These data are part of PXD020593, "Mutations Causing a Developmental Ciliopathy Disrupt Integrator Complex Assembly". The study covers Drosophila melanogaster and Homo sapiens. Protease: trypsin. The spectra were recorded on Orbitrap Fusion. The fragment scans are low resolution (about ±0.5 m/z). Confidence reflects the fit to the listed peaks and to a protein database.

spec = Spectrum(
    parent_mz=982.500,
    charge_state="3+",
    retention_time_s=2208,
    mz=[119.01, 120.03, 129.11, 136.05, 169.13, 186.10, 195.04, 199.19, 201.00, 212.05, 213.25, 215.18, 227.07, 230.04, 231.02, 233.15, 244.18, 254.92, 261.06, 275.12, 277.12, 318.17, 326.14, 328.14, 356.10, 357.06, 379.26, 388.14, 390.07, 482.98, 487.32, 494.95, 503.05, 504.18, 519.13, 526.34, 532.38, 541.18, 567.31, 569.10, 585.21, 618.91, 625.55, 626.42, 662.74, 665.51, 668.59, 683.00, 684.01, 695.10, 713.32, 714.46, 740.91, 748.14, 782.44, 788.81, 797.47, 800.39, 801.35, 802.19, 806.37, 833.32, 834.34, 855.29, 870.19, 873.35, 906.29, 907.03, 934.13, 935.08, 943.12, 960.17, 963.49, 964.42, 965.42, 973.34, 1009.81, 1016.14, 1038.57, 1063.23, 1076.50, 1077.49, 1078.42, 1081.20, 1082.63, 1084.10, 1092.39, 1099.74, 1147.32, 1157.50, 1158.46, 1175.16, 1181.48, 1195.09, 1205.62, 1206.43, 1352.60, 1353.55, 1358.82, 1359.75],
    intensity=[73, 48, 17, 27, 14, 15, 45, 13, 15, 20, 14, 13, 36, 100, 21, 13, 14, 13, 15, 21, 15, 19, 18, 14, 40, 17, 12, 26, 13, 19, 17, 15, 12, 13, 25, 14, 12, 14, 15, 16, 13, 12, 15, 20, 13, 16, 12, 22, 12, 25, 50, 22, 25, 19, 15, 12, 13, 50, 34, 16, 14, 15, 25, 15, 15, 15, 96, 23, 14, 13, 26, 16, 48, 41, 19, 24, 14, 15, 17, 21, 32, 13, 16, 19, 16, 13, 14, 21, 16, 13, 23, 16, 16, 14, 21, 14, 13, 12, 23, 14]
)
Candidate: TQPEEYGQETFLGLFELYSPEVLKK 99%
Chemical formula: C137H205N29O43 | From protein: GM06687p (Lint-1, Q95S76) | Residues: 411-435 | Order not shown by the fragments: T1-Q2, P3-E5, G7-G13, P20-E21
Fragment annotation:
* 275.12 = y2 +KK
* 388.14 = y3 +L
* 195.04 = y3++
* 487.32 = y4 +V
* 713.32 = y6 +PE
* 800.39 = y7 +S
* 963.49 = y8 +Y
* 1076.50 = y9 +L
* 1205.62 = y10 +E
* 1352.60 = y11 +F
* 1099.74 = y19++
* 1181.48 = y20++ +Y
* 1358.82 = y23++ +PEE
* 906.29 = y23+++
* 230.04 = b2 +TQ
* 585.21 = b5 +PEE
* 748.14 = b6 +Y
* 740.91 = b13++
* 797.47 = b14++ +L
* 212.05 = b2-H2O
* 120.03 = imm(F)
* 136.05 = imm(Y)
* 714.46 = y6 isotope
* 1077.49 = y9 isotope
* 1206.43 = y10 isotope
* 1353.55 = y11 isotope